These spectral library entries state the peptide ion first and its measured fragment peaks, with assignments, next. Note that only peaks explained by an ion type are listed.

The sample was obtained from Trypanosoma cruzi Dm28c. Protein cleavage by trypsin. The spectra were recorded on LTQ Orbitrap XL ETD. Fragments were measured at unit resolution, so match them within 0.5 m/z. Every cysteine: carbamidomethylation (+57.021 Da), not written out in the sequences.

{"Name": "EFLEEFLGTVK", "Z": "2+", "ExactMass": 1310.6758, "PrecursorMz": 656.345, "peaks": [
  {"x": 249.1, "int": 12, "ann": "a2"},
  {"x": 259.0, "int": 14, "ann": "b2-H2O"},
  {"x": 277.1, "int": 7, "ann": "b2"},
  {"x": 347.2, "int": 12, "ann": "y3"},
  {"x": 372.1, "int": 49, "ann": "b3-H2O"},
  {"x": 373.3, "int": 6, "ann": "b3-H2O+i"},
  {"x": 386.2, "int": 17, "ann": "y4-H2O"},
  {"x": 404.2, "int": 61, "ann": "y4"},
  {"x": 405.3, "int": 13, "ann": "y4+i"},
  {"x": 499.3, "int": 6, "ann": "y5-H2O"},
  {"x": 501.2, "int": 23, "ann": "b4-H2O"},
  {"x": 517.3, "int": 39, "ann": "y5"},
  {"x": 664.4, "int": 60, "ann": "y6"},
  {"x": 665.4, "int": 25, "ann": "y6+i"},
  {"x": 777.2, "int": 34, "ann": "b6-H2O"},
  {"x": 778.3, "int": 10, "ann": "b6-H2O+i"},
  {"x": 793.4, "int": 100, "ann": "y7"},
  {"x": 794.5, "int": 33, "ann": "y7+i"},
  {"x": 795.3, "int": 6, "ann": "b6"},
  {"x": 890.4, "int": 14, "ann": "b7-H2O"},
  {"x": 891.5, "int": 6, "ann": "b7-H2O+i"},
  {"x": 904.4, "int": 7, "ann": "y8-H2O"},
  {"x": 908.5, "int": 12, "ann": "b7"},
  {"x": 909.5, "int": 9, "ann": "b7+i"},
  {"x": 922.4, "int": 70, "ann": "y8"},
  {"x": 923.4, "int": 21, "ann": "y8+i"},
  {"x": 1035.5, "int": 35, "ann": "y9"},
  {"x": 1036.6, "int": 9, "ann": "y9+i"},
  {"x": 1048.4, "int": 6, "ann": "b9-H2O"}
]}
Assignment confidence: 99%

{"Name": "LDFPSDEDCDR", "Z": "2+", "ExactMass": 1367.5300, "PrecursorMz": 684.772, "peaks": [
  {"x": 229.1, "int": 2, "ann": "b2"},
  {"x": 376.1, "int": 4, "ann": "b3"},
  {"x": 450.2, "int": 5, "ann": "y3"},
  {"x": 451.2, "int": 1, "ann": "y3+i"},
  {"x": 497.3, "int": 47, "ann": "y8^2"},
  {"x": 565.2, "int": 8, "ann": "y4"},
  {"x": 566.3, "int": 2, "ann": "y4+i"},
  {"x": 570.8, "int": 100, "ann": "y9^2"},
  {"x": 694.3, "int": 5, "ann": "y5"},
  {"x": 804.4, "int": 2, "ann": "b7"},
  {"x": 809.3, "int": 6, "ann": "y6"},
  {"x": 810.3, "int": 2, "ann": "y6+i"},
  {"x": 878.2, "int": 2, "ann": "y7-H2O"},
  {"x": 896.3, "int": 16, "ann": "y7"},
  {"x": 897.3, "int": 6, "ann": "y7+i"},
  {"x": 975.4, "int": 3, "ann": "y8-H2O"},
  {"x": 993.3, "int": 51, "ann": "y8"},
  {"x": 994.3, "int": 19, "ann": "y8+i"},
  {"x": 1140.4, "int": 5, "ann": "y9"},
  {"x": 1141.5, "int": 2, "ann": "y9+i"}
]}
Assignment confidence: 99%

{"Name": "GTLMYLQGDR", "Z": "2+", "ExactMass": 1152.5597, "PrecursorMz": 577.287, "peaks": [
  {"x": 175.0, "int": 5, "ann": "y1"},
  {"x": 254.1, "int": 25, "ann": "b3-H2O"},
  {"x": 272.1, "int": 11, "ann": "b3"},
  {"x": 290.1, "int": 4, "ann": "y2"},
  {"x": 330.1, "int": 4, "ann": "y3-NH3"},
  {"x": 347.2, "int": 40, "ann": "y3"},
  {"x": 385.2, "int": 6, "ann": "b4-H2O"},
  {"x": 403.2, "int": 10, "ann": "b4"},
  {"x": 458.2, "int": 5, "ann": "y4-NH3"},
  {"x": 475.2, "int": 49, "ann": "y4"},
  {"x": 498.3, "int": 33, "ann": "y8^2"},
  {"x": 548.2, "int": 35, "ann": "b5-H2O"},
  {"x": 549.3, "int": 14, "ann": "b5-H2O+i"},
  {"x": 588.3, "int": 66, "ann": "y5"},
  {"x": 589.3, "int": 14, "ann": "y5+i"},
  {"x": 661.2, "int": 23, "ann": "b6-H2O"},
  {"x": 662.2, "int": 9, "ann": "b6-H2O+i"},
  {"x": 679.3, "int": 18, "ann": "b6"},
  {"x": 680.3, "int": 5, "ann": "b6+i"},
  {"x": 734.3, "int": 5, "ann": "y6-NH3"},
  {"x": 751.3, "int": 100, "ann": "y6"},
  {"x": 752.3, "int": 30, "ann": "y6+i"},
  {"x": 789.4, "int": 10, "ann": "b7-H2O"},
  {"x": 807.5, "int": 16, "ann": "b7"},
  {"x": 808.4, "int": 7, "ann": "b7+i"},
  {"x": 882.3, "int": 36, "ann": "y7"},
  {"x": 883.4, "int": 13, "ann": "y7+i"},
  {"x": 979.5, "int": 6, "ann": "b9"},
  {"x": 995.5, "int": 5, "ann": "y8"}
]}
Assignment confidence: 99%

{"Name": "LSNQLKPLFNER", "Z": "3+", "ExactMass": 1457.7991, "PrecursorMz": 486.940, "peaks": [
  {"x": 175.1, "int": 4, "ann": "y1"},
  {"x": 201.1, "int": 7, "ann": "b2"},
  {"x": 388.4, "int": 37, "ann": "y6^2"},
  {"x": 418.1, "int": 11, "ann": "y3"},
  {"x": 443.3, "int": 18, "ann": "b4"},
  {"x": 444.3, "int": 6, "ann": "b4+i"},
  {"x": 452.4, "int": 30, "ann": "y7^2"},
  {"x": 508.9, "int": 21, "ann": "y8^2"},
  {"x": 556.4, "int": 16, "ann": "b5"},
  {"x": 557.4, "int": 5, "ann": "b5+i"},
  {"x": 572.9, "int": 15, "ann": "y9^2"},
  {"x": 630.1, "int": 100, "ann": "y10^2"},
  {"x": 673.6, "int": 72, "ann": "y11^2"},
  {"x": 678.6, "int": 31, "ann": "y5"},
  {"x": 679.5, "int": 8, "ann": "y5+i"},
  {"x": 684.4, "int": 7, "ann": "b6"},
  {"x": 775.4, "int": 21, "ann": "y6"},
  {"x": 776.4, "int": 11, "ann": "y6+i"}
]}
Assignment confidence: 99%

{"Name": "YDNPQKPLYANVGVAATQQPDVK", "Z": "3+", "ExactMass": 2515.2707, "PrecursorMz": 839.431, "peaks": [
  {"x": 458.3, "int": 34, "ann": "y4"},
  {"x": 459.4, "int": 3, "ann": "y4+i"},
  {"x": 568.3, "int": 6, "ann": "y5-H2O"},
  {"x": 569.4, "int": 10, "ann": "y5-NH3"},
  {"x": 570.4, "int": 2, "ann": "y5-NH3+i"},
  {"x": 586.4, "int": 15, "ann": "y5"},
  {"x": 587.5, "int": 2, "ann": "y5+i"},
  {"x": 618.4, "int": 4, "ann": "b5"},
  {"x": 697.4, "int": 7, "ann": "y6-NH3"},
  {"x": 698.5, "int": 3, "ann": "y6-NH3+i"},
  {"x": 702.5, "int": 14, "ann": "b12^2"},
  {"x": 714.4, "int": 13, "ann": "y6"},
  {"x": 715.6, "int": 2, "ann": "y6+i"},
  {"x": 746.3, "int": 8, "ann": "b6"},
  {"x": 747.4, "int": 2, "ann": "b6+i"},
  {"x": 780.6, "int": 16, "ann": "b14^2"},
  {"x": 797.5, "int": 11, "ann": "y7-H2O"},
  {"x": 815.5, "int": 14, "ann": "y7"},
  {"x": 851.5, "int": 3, "ann": "b16^2"},
  {"x": 868.5, "int": 10, "ann": "y8-H2O"},
  {"x": 886.5, "int": 29, "ann": "y8"},
  {"x": 887.5, "int": 9, "ann": "y8+i"},
  {"x": 893.2, "int": 9, "ann": "b17-H2O^2"},
  {"x": 902.1, "int": 14, "ann": "b17^2"},
  {"x": 939.5, "int": 9, "ann": "b8-NH3 or y9-H2O"},
  {"x": 957.4, "int": 44, "ann": "y9 or b18-H2O^2"},
  {"x": 966.3, "int": 36, "ann": "b18^2"},
  {"x": 1030.2, "int": 100, "ann": "b19^2"},
  {"x": 1056.6, "int": 3, "ann": "y10"},
  {"x": 1057.5, "int": 2, "ann": "y10+i"},
  {"x": 1062.6, "int": 3, "ann": "y20^2"},
  {"x": 1113.6, "int": 19, "ann": "y11"},
  {"x": 1114.6, "int": 5, "ann": "y11+i"},
  {"x": 1119.5, "int": 3, "ann": "b9"},
  {"x": 1185.8, "int": 56, "ann": "b22^2"},
  {"x": 1190.6, "int": 6, "ann": "b10"}
]}
Assignment confidence: 99%